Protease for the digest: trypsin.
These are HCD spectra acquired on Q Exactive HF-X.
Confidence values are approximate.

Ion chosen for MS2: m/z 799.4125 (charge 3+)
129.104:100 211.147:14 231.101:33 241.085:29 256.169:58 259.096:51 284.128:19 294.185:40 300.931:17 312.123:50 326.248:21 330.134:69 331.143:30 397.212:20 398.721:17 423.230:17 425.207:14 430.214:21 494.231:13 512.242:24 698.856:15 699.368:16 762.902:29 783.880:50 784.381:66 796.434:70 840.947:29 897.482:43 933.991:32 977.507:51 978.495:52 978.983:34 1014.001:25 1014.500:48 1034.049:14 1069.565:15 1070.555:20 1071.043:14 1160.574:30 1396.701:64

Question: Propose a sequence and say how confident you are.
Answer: EEALSWGVKPGDMVTPYIEFK
Reliability: 99%
Lower-ranked matches: none

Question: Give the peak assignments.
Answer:
294.185  y2
423.230  y3
796.434  y6
398.721  y6++
897.482  y7
1396.701  y12
698.856  y12++
762.902  y13++
840.947  y15++
933.991  y16++
977.507  y17++
1034.049  y18++
1069.565  y19++
259.096  b2
330.134  b3
129.104  y1-H2O
241.085  b2-H2O
312.123  b3-H2O
425.207  b4-H2O
512.242  b5-H2O
978.495  b18-H2O++
978.983  b18-NH3++
231.101  a2
331.143  int. SWG
430.214  int. SWGV

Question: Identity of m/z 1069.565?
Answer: At m/z 1069.565: y19++, corresponding to the last 19 residues (ALSWGVKPGDMVTPYIEFK), charge 2+.

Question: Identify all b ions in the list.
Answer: b2 and b3.

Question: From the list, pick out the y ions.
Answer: y2, y3, y6, y7, y12, y13, y15, y16, y17, y18 and y19.